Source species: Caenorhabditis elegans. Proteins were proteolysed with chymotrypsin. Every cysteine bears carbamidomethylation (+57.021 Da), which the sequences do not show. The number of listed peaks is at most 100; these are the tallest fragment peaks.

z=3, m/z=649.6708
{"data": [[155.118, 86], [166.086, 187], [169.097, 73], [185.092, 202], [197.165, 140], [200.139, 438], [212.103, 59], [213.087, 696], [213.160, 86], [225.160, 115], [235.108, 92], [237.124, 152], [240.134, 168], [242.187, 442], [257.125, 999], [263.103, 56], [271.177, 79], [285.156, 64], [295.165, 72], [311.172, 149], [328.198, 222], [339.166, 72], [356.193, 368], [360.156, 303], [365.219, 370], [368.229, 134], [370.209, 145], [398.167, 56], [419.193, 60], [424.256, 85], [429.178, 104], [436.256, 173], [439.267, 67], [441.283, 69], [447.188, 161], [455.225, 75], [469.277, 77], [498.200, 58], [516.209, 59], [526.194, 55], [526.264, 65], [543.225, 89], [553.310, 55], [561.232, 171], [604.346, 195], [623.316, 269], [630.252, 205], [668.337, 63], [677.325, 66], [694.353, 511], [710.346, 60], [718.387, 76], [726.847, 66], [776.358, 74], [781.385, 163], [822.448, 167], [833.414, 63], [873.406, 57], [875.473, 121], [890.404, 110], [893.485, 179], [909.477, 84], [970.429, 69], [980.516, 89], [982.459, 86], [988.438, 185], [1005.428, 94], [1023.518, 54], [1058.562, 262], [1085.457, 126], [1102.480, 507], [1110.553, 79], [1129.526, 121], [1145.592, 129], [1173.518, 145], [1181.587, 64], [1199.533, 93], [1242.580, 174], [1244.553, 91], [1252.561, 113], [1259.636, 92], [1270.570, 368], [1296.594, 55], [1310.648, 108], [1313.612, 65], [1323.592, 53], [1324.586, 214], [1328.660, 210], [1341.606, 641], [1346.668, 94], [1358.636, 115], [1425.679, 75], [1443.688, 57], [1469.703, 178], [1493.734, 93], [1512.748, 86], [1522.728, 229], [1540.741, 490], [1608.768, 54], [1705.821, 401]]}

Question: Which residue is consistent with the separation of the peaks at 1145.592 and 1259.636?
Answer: The observed gap, 114.044, agrees with the residue mass of asparagine (N), 114.043.

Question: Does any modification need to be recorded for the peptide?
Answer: No modifications to list.

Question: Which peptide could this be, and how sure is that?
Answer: LKPDFSNSPKDNPAAKAF
Assignment confidence: 0.99

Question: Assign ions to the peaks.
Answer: b2 = 242.187 | y16 = 1705.821 | y3 = 365.219 | y10 = 1058.562 | y13-H2O = 1328.660 | y6 = 604.346 | y1 = 166.086 | y4 = 436.256 | y2 = 237.124 | y11 = 1145.592 | b2-NH3 = 225.160 | y13 = 1346.668 | y14 = 1493.734 | y12 = 1259.636 | y7 = 718.387 | y8 = 833.414 | y15 = 1608.768

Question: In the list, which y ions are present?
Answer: y1, y2, y3, y4, y6, y7, y8, y10, y11, y12, y13, y14, y15 and y16.